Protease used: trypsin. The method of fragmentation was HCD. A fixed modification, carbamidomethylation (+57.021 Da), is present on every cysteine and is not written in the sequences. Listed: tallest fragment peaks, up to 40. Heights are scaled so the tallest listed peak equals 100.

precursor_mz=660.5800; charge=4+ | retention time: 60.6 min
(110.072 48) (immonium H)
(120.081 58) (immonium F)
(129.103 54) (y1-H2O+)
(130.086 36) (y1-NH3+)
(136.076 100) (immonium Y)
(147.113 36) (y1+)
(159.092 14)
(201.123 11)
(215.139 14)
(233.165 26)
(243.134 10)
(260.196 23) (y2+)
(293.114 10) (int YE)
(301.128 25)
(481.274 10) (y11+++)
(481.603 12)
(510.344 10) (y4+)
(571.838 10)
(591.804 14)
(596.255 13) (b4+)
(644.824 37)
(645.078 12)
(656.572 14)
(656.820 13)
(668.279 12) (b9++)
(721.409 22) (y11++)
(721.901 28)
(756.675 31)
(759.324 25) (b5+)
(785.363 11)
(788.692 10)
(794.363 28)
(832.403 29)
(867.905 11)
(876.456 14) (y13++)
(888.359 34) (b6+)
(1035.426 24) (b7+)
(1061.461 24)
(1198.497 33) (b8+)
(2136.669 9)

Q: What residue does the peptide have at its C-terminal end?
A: K, that is, lysine.

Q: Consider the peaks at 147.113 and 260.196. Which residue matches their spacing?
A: Spacing 113.083 -> leucine or isoleucine (L/I), residue mass 113.084.

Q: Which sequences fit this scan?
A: M(+15.99)RYEYEFYHYVKEQFHLLK
Estimated probability: 0.90

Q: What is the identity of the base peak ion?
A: The peak at m/z 136.076 comes from immonium Y, that is, the immonium ion of tyrosine.